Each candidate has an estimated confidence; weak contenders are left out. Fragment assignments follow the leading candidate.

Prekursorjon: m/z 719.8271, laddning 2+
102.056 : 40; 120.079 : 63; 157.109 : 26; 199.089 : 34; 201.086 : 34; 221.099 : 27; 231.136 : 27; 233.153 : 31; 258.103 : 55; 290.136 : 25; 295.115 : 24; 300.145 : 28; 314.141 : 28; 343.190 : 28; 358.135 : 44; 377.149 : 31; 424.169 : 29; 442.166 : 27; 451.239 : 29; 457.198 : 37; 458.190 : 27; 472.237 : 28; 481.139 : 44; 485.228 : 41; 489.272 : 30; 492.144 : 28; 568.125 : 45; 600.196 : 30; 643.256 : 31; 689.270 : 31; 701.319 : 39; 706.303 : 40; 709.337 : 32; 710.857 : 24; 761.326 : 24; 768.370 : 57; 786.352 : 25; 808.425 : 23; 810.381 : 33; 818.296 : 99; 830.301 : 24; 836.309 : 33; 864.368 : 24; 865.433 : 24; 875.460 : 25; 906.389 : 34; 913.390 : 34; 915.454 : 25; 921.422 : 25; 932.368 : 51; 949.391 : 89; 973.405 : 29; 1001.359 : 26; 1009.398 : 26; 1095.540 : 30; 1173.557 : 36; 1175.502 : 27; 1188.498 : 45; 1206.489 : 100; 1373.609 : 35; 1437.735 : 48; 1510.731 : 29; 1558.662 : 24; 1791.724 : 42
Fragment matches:
* 233.153 = y2+
* 358.135 = b3+
* 836.309 = b7+
* 949.391 = b8+
* 1206.489 = b11+
* 472.237 = y5-H2O+
* 818.296 = b7-H2O+
* 932.368 = b8-NH3+
* 1188.498 = b11-H2O+
* 102.056 = a1+
* 377.149 = internal-NFD
* 120.079 = immonium F
Likeliest peptide: ENNFDDTIAEGIT, 90%
Elemental formula: C60H91N15O26
Theoretical neutral mass: 1437.6260 Da
Intensity explained: 29%
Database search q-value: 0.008
Protein: Thioredoxin domain-containing protein 5 (TXNDC5, Q8NBS9)
Position in protein: 329-341
Taxon: Homo sapiens
Observed mass: 1437.640 Da

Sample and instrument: The sample under study is from Homo sapiens. Conditions of this sample: run type: fraction series; strain: IHW09061; material: HLA-homozygous B lymphoblastoid cells; medium: RPMI with 15% fetal bovine serum and sodium pyruvate; extract: HLA-DQ-bound peptides (SPVL3 antibody affinity eluate); fraction: RP-HPLC fraction 21. The peptides went into the measurement without being digested by a protease. These spectra were measured on TripleTOF 5600.